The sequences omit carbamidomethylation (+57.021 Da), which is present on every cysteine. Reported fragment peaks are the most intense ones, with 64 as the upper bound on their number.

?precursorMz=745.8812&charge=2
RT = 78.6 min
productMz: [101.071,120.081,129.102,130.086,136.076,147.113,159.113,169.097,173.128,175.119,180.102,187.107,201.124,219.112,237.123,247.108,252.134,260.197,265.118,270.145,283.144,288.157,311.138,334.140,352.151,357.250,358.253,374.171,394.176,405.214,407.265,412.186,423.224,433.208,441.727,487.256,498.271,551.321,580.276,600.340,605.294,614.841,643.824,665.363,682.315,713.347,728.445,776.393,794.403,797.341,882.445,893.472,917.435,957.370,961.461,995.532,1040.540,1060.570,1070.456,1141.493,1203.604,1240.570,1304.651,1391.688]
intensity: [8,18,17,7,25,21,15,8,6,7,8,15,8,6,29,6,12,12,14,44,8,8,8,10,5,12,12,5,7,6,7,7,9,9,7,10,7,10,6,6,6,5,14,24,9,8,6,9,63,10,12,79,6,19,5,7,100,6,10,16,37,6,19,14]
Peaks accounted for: 147.113 is y1 +K, 260.197 is y2 +L, 407.265 is y3 +F, 551.321 is y5 +GS, 665.363 is y6 +N, 794.403 is y7 +E, 893.472 is y8 +V, 1040.540 is y9 +F, 1203.604 is y10 +Y, 1304.651 is y11 +T, 1391.688 is y12 +S, 187.107 is b2 +VS, 288.157 is b3 +T, 129.102 is y1-H2O, 130.086 is y1-NH3, 776.393 is y7-H2O, 643.824 is y11-H2O^2+, 169.097 is b2-H2O, 270.145 is b3-H2O, 433.208 is b4-H2O, 580.276 is b5-H2O, 159.113 is a2, 237.123 is int(TY-CO), 247.108 is int(TY-H2O), 265.118 is int(TY), 283.144 is int(YF-CO), 311.138 is int(YF), 334.140 is int(STY-H2O), 352.151 is int(STY), 394.176 is int(TYF-H2O), 405.214 is int(GSFL), 412.186 is int(TYF), 120.081 is immonium F, 136.076 is immonium Y
Top candidate: VSTYFVENGSFLK
Certainty: 99%
Mods: none
Share of listed intensity explained: 73%
Backbone bonds with an ion: 11 of 12
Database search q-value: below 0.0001
Neutral mass: 1489.748 Da
Residues the ladder does not order: G9-S10
Probably mixed in: FTHIPGTQIVALCDYEQSR, 3+, precursor 745.70. Ions: 175.119 is y1, 682.315 is y5, 797.341 is y6, 882.445 is b8, 957.370 is y7, 995.532 is b9, 1070.456 is y8, 1141.493 is y9

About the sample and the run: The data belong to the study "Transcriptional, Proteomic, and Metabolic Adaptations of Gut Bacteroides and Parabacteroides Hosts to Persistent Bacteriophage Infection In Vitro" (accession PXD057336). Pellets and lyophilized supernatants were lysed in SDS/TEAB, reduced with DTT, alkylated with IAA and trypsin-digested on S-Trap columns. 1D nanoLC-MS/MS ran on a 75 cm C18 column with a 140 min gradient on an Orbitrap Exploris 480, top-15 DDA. The digestion used trypsin. Spectra were acquired by HCD fragmentation; the instrument was Orbitrap Exploris 480.